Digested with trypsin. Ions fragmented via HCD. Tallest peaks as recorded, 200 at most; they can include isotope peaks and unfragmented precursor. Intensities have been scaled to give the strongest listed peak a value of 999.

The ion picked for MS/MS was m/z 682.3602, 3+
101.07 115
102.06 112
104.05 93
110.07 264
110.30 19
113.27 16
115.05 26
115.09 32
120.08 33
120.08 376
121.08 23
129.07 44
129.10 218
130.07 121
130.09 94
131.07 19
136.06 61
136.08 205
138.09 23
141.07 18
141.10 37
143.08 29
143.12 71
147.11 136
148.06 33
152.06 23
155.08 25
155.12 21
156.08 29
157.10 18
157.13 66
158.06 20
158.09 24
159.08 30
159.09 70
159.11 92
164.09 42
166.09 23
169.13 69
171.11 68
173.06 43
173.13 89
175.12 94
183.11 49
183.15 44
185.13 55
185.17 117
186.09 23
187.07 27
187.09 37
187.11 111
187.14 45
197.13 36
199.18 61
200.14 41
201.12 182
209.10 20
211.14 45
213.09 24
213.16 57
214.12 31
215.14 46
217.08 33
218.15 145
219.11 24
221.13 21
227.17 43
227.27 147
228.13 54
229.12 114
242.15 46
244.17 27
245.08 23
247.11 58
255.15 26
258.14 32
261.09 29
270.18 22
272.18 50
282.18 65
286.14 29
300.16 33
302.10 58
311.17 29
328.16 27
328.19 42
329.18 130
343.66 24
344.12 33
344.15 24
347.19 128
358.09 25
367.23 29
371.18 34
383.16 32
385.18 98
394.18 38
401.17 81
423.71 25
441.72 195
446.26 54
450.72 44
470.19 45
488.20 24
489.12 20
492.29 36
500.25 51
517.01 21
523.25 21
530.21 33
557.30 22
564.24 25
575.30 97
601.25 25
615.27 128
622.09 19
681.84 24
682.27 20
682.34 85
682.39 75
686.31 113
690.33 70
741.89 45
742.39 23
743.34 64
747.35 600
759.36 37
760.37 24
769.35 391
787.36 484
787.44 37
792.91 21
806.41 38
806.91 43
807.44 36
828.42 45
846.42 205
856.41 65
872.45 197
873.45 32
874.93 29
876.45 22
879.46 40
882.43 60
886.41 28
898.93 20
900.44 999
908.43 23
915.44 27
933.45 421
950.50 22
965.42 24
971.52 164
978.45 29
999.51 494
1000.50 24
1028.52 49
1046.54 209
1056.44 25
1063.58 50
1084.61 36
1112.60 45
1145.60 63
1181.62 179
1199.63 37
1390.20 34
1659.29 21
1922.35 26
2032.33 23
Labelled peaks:
ion	m/z
y1	147.11
y2	218.15
y3	347.19
y4	446.26
y5	575.30
y6	690.33
y7	747.35
y8	846.42
y8++	423.71
y9	933.45
y10	1046.54
y11	1145.60
b5	615.27
b6	686.31
b6++	343.66
b7	787.36
b7++	394.18
b8	900.44
b8++	450.72
b9	999.51
b10	1112.60
b11	1199.63
y1-H2O	129.10
y1-NH3	130.09
y2-H2O	200.14
y2-NH3	201.12
y3-H2O	329.18
y5-H2O	557.30
y9-H2O	915.44
y10-H2O	1028.52
b7-H2O	769.35
b7-H2O++	385.18
b8-H2O	882.43
b8-H2O++	441.72
b11-H2O	1181.62
a7	759.36
a8	872.45
a9	971.52
a10	1084.61
internal VG	157.10
internal DA-CO	159.08
internal SV-CO	159.11
internal GD	173.06
internal LV-CO	185.17
internal DA	187.07
internal SV	187.11
internal TL-CO	187.14
internal TL-H2O	197.13
internal LV	213.16
internal TL	215.14
internal ED-CO	217.08
internal VE	229.12
internal ED	245.08
internal VEA	300.16
internal GDE	302.10
internal VED	344.15
internal VGDE	401.17
immonium E	102.06
a7 M+1	760.37
a8 M+1	873.45
Assignment: DRVEDATLVLSVGDEVEAK - 90%
PTMs: none
Theoretical neutral mass: 2044.0324 Da
Precursor error: +12.9 ppm
Bonds covered: 14 of 18
Measured neutral mass: 2044.059 Da
Residues the ladder does not order: D1-D5